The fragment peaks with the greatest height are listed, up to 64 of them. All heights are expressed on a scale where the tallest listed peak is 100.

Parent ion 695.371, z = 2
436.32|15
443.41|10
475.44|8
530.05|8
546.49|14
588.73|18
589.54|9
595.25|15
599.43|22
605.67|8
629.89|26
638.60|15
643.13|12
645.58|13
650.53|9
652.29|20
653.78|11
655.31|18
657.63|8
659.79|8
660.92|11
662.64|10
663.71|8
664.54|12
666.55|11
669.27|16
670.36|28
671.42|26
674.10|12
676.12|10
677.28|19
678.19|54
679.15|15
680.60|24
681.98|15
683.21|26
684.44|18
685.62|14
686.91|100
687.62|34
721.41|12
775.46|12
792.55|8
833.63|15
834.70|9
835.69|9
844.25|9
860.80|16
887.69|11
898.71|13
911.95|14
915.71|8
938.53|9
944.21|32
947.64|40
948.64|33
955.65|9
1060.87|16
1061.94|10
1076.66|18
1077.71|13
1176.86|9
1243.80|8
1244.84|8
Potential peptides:
* NSQLSSQVAQLSK: 0.99
Molecular formula: C57H100N18O22
Intensity explained: 19%
Bonds covered: 9 of 12
Residues whose order the peaks leave open: S6-Q7, Q10-S12
Matched peaks:
443.41  b4
475.44  y4
546.49  y5
595.25  y11(2+)
599.43  b6-H2O
638.60  y12(2+)
645.58  y6
860.80  y8
898.71  b9-NH3
915.71  b9
947.64  y9
1060.87  y10
1061.94  y10 13C
1243.80  b12

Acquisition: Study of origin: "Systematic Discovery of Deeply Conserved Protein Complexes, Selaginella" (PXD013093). Organism: Selaginella moellendorffii. The sample: run type: fraction series; material: green tissue; extract: native protein extract, size exclusion chromatography; fraction: SEC fraction 12. Digestion was done with trypsin. These spectra were measured on Orbitrap Fusion Lumos. Expect fragment mass errors of up to 0.5 m/z.